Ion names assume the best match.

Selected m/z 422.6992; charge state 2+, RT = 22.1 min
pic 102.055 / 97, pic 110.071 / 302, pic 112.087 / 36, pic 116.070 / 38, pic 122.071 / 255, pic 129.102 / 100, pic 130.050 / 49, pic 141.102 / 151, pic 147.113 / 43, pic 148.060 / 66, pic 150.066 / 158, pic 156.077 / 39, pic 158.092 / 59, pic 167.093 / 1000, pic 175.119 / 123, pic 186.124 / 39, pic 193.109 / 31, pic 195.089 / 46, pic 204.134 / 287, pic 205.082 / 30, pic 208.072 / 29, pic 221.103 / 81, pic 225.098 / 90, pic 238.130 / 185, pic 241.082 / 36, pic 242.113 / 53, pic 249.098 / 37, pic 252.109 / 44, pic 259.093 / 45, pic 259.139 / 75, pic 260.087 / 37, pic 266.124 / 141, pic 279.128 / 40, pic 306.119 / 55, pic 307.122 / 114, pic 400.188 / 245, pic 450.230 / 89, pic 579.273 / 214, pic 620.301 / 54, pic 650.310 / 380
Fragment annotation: 167.093 = a1 | 650.310 = y6 | 110.071 = Imm-H | 579.273 = y5 | 238.130 = a2 | 266.124 = b2 | 175.119 = y1 | 102.055 = Imm-E | 450.230 = y4 | 158.092 = y1-NH3 | 112.087 = Imm-R-NH3
Putative peptide: H(+57.02)AETSSR [about even]; else (+57.02)-HAETSSR [about even]
From protein: Filaggrin (FLG, P20930); Protein positions: 360-366; Species: Homo sapiens; Measured neutral mass: 843.384 Da

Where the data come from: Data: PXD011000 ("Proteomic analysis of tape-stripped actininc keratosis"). In terms of species, the sample is from Homo sapiens. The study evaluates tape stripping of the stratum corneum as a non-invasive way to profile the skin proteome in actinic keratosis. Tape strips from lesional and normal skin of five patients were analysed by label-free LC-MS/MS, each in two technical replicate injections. Conditions of this sample: material: skin stratum corneum (tape strip); clinical group: normal skin. Proteins were digested with trypsin. Instrument: Q Exactive; fragmentation: HCD.